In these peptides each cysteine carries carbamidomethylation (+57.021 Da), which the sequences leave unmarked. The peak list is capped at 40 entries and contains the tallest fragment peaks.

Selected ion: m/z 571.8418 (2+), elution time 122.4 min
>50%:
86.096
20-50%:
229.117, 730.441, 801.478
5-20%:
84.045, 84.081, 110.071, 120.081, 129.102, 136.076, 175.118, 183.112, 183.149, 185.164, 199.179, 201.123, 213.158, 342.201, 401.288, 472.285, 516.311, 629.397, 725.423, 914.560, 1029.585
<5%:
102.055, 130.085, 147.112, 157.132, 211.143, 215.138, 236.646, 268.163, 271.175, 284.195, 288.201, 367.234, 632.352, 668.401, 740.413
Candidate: IDLATIDILR
Confidence in the match: firm, 99%
Error: -1.4 ppm
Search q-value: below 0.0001
Source protein: Uncharacterized protein (MEDL_67224, A0A8S3VPH3)
Protein's organism: Mytilus edulis
Neutral mass: 1141.669 Da
Residues the ladder does not order: none
Peak labels: 175.12 is y1 +R, 288.20 is y2 +L, 401.29 is y3 +I, 516.31 is y4 +D, 629.40 is y5 +I, 730.44 is y6 +T, 801.48 is y7 +A, 914.56 is y8 +L, 1029.59 is y9 +D, 229.12 is b2 +ID, 342.20 is b3 +L, 271.18 is y2-NH3, 201.12 is a2, 215.14 is int(TI), 86.10 is immonium L/I

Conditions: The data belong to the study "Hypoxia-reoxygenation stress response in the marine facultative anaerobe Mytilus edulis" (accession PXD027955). The sample was sourced from Mytilus edulis. Conditions of this sample: material: digestive gland mitochondria; extract: phosphoprotein enrichment; treatment: hypoxia-reoxygenation (10 min anoxia, 15 min reoxygenation). Digested with trypsin. The instrument used was Q Exactive.